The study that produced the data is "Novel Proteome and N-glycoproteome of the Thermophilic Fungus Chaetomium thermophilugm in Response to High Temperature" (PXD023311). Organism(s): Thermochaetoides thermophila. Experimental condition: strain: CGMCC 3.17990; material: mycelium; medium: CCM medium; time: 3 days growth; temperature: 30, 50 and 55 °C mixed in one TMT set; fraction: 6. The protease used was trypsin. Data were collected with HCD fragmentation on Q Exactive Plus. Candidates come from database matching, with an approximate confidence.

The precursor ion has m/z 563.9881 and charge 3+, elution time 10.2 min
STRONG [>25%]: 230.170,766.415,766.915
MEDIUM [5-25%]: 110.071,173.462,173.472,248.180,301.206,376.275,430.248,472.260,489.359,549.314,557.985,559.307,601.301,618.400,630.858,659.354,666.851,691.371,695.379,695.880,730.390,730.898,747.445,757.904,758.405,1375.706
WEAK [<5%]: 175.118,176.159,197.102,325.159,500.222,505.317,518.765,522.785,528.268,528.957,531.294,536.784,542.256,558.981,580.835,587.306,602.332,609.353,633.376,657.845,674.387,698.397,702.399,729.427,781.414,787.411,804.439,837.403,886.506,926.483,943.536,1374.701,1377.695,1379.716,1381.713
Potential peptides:
1) (tmt)-AETAGAGREEIK(tmt) (99%)
Mods: a TMT 6/10/11-plex tag on the N-terminus and a TMT 6/10/11-plex tag on K12 | Monoisotopic mass: 1688.9463 Da | Precursor mass error: -2.3 ppm | Cleavages seen: 11 of 11 | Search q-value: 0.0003 | Taxon: Chaetomium thermophilum | Precursor neutral mass: 1688.942 Da
Assignments: whole tag 230.170, y1+ 376.275, y2+ 489.359, b5+ 659.354, y4+ 747.445, b6+ 730.390, y10++ 630.858, precursor-H2O+++ 557.985, b10++ 601.301, y3+ 618.400, b8++ 472.260, y11++ isotope 695.880, b2+ 430.248, y11++ 695.379, b1+ 301.206, b4+ 602.332, b7+ 787.411, a6+ 702.399, b3+ 531.294, y6-NH3+ 943.536, b9-NH3++ 528.268, y4-H2O+ 729.427, b8-NH3+ 926.483, b11++ 657.845, b9++ 536.784